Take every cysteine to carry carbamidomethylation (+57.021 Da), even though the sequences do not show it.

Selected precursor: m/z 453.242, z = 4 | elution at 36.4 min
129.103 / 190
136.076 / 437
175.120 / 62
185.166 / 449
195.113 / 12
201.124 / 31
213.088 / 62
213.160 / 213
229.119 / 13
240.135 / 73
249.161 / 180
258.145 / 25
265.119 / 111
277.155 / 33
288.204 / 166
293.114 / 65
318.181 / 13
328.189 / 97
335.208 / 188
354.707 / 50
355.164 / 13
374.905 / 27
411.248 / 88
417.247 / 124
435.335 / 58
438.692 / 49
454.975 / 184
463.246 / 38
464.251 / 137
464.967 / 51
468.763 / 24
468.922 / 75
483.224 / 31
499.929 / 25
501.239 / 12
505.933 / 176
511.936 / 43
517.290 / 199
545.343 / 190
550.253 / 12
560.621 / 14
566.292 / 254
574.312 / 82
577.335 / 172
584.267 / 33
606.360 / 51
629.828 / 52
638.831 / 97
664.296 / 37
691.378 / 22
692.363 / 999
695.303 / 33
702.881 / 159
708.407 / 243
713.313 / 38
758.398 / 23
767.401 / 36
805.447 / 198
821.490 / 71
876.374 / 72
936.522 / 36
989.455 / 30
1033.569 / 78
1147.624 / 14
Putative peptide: LYEKENPDIYKELR (prob. 99%)
Molecular formula: C82H128N20O26
Monoisotopic mass: 1808.9309 Da
Species: Homo sapiens
Observed mass: 1808.939 Da
Fragment annotation:
imm Y: 136.08
y_1: 175.12
internal-DI-CO: 201.12
internal-PD: 213.09
internal-DI: 229.12
internal-EK-H2O: 240.14
a_2: 249.16
internal-EK: 258.15
internal-YE-CO: 265.12
b_2: 277.16
y_2: 288.20
internal-YE: 293.11
y_5²⁺: 354.71
y_6²⁺: 411.25
y_3: 417.25
y_7²⁺: 468.76
y_11³⁺: 468.92
y_12³⁺: 511.94
y_8²⁺: 517.29
y_4: 545.34
internal-YEKE: 550.25
y_13³⁺: 566.29
y_9²⁺: 574.31
y_10-H2O²⁺: 629.83
y_10²⁺: 638.83
y_5-NH3: 691.38
y_11²⁺: 702.88
y_5: 708.41
y_12-H2O²⁺: 758.40
y_12²⁺: 767.40
y_6: 821.49
y_7: 936.52
b_8: 989.46
y_8: 1033.57
y_9: 1147.62

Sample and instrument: Organism(s): Homo sapiens. Cleavage enzyme: trypsin. Fragmentation used: HCD.